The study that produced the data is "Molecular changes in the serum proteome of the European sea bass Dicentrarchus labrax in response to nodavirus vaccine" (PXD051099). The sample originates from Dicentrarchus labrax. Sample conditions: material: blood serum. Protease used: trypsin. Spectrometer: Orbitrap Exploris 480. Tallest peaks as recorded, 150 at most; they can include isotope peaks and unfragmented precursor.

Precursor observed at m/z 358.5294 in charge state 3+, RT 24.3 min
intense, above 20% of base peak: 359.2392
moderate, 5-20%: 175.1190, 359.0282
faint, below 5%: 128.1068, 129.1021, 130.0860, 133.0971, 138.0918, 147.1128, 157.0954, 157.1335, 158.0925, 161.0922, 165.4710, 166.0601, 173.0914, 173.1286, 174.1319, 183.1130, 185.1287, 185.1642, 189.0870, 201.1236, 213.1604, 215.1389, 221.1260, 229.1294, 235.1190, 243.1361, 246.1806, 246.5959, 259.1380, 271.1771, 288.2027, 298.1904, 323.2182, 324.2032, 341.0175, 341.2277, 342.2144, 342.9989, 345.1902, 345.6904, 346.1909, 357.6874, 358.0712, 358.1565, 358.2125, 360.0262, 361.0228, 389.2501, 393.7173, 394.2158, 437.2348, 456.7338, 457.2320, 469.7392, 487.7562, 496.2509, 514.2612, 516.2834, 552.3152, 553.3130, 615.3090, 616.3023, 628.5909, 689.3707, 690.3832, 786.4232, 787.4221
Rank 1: VTSPHYTLR - very strong
Modifications: none
Elemental formula: C48H76N14O14
Monoisotopic mass: 1072.5665 Da
Share of listed intensity explained: 20%
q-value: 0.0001
From protein: Vitellogenin domain-containing protein (pum2, A0A8C4GTF6)
Location: 2209-2217
Protein's organism: Dicentrarchus labrax
Observed mass: 1072.566 Da
Order not shown by the fragments: none
Peaks accounted for:
y1-NH3 158.0925
internal TS-CO 161.0922
a2 173.1286
a2 iso1 174.1319
y1 175.1190
b2-H2O 183.1130
internal TS 189.0870
b2 201.1236
internal TL 215.1389
internal PH 235.1190
y2-NH3 271.1771
y2 288.2027
y5²⁺ 345.1902
y5²⁺ iso1 345.6904
y5²⁺ iso2 346.1909
y3 389.2501
y6²⁺ 393.7173
y6²⁺ iso1 394.2158
y7²⁺ 437.2348
y8²⁺ 487.7562
y4 552.3152
y5 689.3707
y6 786.4232
y6 iso1 787.4221